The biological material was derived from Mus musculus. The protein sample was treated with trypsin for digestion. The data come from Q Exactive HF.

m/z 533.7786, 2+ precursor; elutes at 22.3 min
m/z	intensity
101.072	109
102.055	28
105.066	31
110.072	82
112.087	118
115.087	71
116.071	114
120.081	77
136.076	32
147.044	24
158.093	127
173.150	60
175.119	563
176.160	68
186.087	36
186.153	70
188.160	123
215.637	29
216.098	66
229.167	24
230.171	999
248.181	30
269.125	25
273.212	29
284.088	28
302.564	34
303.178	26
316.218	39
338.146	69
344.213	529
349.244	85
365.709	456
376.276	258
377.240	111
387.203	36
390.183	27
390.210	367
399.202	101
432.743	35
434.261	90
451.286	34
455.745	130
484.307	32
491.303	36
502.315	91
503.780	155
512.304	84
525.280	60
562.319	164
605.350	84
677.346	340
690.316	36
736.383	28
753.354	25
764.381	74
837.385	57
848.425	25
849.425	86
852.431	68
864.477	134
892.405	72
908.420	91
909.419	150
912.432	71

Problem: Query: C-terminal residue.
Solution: That is arginine (R).

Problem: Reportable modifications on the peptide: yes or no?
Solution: The answer is yes: a TMT 6/10/11-plex tag on the N-terminus.

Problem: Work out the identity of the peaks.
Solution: 175.119 -> y1, 303.178 -> y2, 390.210 -> y3, 690.316 -> y6, 377.240 -> b1, 434.261 -> b2, 562.319 -> b3, 677.346 -> b4, 764.381 -> b5, 158.093 -> y1-NH3, 349.244 -> a1, 736.383 -> a5, 101.072 -> imm(Q), 112.087 -> imm(R-NH3), 120.081 -> imm(F), 230.171 -> cleaved tag

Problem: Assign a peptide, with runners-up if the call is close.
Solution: [+229.1629]-FGQDSQR (prob. 99%)

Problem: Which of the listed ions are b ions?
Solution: b1, b2, b3, b4 and b5.

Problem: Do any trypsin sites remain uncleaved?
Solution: No.

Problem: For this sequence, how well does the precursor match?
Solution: The theoretical m/z is 533.7776, which gives an error of +1.9 ppm.